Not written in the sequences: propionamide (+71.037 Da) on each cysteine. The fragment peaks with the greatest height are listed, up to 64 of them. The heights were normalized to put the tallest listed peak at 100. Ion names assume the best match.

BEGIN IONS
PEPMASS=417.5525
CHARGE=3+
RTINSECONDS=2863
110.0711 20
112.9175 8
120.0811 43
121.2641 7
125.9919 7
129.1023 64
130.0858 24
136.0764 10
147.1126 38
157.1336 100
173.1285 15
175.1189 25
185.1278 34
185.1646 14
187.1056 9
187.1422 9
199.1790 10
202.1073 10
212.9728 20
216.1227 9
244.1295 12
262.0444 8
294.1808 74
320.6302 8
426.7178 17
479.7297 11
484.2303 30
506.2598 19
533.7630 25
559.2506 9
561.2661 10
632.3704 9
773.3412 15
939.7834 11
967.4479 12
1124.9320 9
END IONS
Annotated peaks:
- y1, 147.1126
- y2, 294.1808
- y4, 506.2598
- y6^2+, 426.7178
- y7, 967.4479
- y7^2+, 484.2303
- y8^2+, 533.7630
- b2, 185.1278
- y1-H2O, 129.1023
- y1-NH3, 130.0858
- a2, 157.1336
- internal DK, 244.1295
- internal DKW(diox)P, 559.2506
- internal VDKW(diox), 561.2661
- immonium F, 120.0811
ID: ALVDKW(diox)PDFK
Chance of being right: 0.90
Alternative assignments: -
Molecular formula: C59H87N13O17 | Calculated monoisotopic mass: 1249.6343 Da | Precursor mass error: +1.1 ppm | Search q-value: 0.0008 | Precursor neutral mass: 1249.636 Da

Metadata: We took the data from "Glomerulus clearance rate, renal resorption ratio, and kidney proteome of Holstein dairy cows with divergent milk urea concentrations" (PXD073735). The origin of the sample is Bos taurus. Recorded for this sample: strain: German Holstein; material: kidney cortex and medulla; medium: total mixed ration, 15% crude protein. Proteins were proteolysed with trypsin. Spectra from Q Exactive HF.